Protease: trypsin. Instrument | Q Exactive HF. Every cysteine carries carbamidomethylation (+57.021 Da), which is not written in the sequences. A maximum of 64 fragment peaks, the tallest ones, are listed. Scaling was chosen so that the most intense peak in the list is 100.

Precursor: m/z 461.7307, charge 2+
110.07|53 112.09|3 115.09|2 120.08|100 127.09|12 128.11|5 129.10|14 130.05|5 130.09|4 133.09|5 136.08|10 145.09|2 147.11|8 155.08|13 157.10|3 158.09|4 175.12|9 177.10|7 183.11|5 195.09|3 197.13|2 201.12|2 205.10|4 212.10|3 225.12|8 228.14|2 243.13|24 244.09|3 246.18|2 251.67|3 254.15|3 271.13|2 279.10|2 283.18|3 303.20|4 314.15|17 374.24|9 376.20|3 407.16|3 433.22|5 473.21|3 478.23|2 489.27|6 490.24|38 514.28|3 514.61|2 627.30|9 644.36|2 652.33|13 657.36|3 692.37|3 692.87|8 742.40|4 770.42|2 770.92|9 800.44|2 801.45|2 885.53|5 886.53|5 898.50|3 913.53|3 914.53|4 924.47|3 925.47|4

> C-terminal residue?
Arginine, i.e. R.

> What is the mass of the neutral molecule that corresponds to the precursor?
921.447 Da, where the mass equals 2 times (m/z − 1.00728).

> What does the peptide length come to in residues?
Its length is 8 residues.

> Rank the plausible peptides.
FERGGNSR [95%]

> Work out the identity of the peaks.
112.09 is Imm-R-NH3 | 120.08 is Imm-F | 158.09 is y1-NH3 | 175.12 is y1 | 376.20 is y3 | 433.22 is b3 | 473.21 is b4-NH3 | 490.24 is b4

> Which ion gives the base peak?
Peak m/z 120.08 -> Imm-F: the immonium ion of phenylalanine.

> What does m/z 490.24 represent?
m/z 490.24 is due to b4, that is, the first 4 residues (FERG), charge 1+.